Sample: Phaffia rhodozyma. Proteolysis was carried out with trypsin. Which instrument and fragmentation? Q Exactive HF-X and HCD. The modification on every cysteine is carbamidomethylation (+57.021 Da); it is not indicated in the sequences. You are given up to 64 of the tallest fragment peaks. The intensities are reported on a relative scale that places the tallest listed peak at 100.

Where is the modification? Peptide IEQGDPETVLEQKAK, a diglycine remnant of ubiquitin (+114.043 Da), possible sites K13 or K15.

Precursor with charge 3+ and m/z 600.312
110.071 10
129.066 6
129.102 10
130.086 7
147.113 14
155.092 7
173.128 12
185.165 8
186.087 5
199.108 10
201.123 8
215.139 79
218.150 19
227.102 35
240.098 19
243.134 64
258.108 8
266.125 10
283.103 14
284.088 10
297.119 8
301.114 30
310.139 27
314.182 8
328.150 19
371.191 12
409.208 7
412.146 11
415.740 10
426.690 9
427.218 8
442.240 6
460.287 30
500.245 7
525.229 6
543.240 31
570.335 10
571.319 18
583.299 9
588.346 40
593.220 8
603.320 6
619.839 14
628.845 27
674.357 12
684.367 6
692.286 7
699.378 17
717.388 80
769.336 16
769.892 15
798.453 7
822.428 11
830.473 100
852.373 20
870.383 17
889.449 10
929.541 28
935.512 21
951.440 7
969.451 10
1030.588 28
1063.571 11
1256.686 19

site: K13 | peptide: IEQGDPETVLEQK[GG]AK. A fit to y1 at 147.113 and y2 at 218.150 is obtained with K13 and not with K15.

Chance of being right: 0.99
Matched peaks:
  129.102 y1-18
  130.086 y1-17
  147.113 y1
  186.087 int(QG)
  199.108 int(PE-28)
  201.123 y2-17
  215.139 a2
  218.150 y2
  227.102 int(PE)
  240.098 int(EQ-18)
  243.134 b2
  258.108 int(EQ)
  301.114 int(QGD)
  310.139 int(PET-18)
  314.182 int(K[GG]A)
  328.150 int(PET)
  371.191 b3
  415.740 y6^2
  427.218 int(PETV)
  442.240 int(QK[GG]A)
  460.287 y3
  500.245 int(EQK[GG])
  525.229 b5-18
  543.240 b5
  570.335 y4-18
  571.319 y4-17
  588.346 y4
  619.839 y10-18^2
  628.845 y10^2
  699.378 y5-18
  717.388 y5
  769.336 b7
  769.892 y13-18^2
  830.473 y6
  852.373 b8-18
  870.383 b8
  929.541 y7
  951.440 b9-18
  969.451 b9
  1030.588 y8
  1256.686 y10